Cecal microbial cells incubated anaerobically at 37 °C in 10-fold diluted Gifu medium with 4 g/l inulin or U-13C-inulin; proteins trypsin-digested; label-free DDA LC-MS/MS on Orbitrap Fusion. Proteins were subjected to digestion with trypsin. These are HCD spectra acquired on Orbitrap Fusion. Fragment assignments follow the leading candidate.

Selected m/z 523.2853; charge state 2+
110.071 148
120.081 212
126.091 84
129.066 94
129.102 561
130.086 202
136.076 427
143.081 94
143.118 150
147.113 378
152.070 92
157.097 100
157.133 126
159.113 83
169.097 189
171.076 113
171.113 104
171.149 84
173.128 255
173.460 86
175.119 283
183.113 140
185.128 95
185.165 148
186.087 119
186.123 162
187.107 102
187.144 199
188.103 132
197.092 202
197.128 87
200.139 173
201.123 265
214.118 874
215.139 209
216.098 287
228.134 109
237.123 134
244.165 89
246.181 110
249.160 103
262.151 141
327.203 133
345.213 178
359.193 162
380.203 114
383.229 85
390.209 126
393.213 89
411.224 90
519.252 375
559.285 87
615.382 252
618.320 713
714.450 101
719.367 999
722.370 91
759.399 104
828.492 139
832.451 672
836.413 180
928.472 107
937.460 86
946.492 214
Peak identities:
* 719.367 = y_6
* 214.118 = b_2
* 618.320 = y_5
* 832.451 = y_7
* 519.252 = y_4
* 175.119 = y_1
* 946.492 = y_8
* 197.092 = b_2-17
* 186.123 = a_2
* 327.203 = b_3
* 390.209 = y_3
* 411.224 = b_4-17
Likeliest peptide: VNLTVENTR
Probability: 0.99
Modifications: none | Formula: C43H76N14O16 | Calculated monoisotopic mass: 1044.5564 Da | Intensity explained: 38% | Bond coverage: 7 of 8 | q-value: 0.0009 | Measured neutral mass: 1044.556 Da | Stretches of unproven order: N7-T8